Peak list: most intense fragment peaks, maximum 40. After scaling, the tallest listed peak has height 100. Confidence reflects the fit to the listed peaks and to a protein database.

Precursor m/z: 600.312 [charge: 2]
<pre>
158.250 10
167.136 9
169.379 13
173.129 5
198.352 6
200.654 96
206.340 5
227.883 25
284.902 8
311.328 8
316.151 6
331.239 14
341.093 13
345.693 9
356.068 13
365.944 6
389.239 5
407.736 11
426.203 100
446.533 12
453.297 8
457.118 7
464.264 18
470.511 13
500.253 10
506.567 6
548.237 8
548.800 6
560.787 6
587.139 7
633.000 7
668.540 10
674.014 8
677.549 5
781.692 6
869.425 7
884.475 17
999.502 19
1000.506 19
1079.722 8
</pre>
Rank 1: SIN(+0.98)PLDEVPSK
Confidence: toss-up
Precursor neutral mass: 1198.609 Da
Identified fragments:
y9+ isotope: 1000.506
y9+: 999.502
y8+: 884.475
y9++: 500.253
b8+: 869.425
b3+: 316.151
a2+: 173.129

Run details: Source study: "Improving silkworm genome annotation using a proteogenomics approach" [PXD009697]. Biological source: Bombyx mori. Protease for the digest: trypsin. Acquisition instrument: LTQ Orbitrap.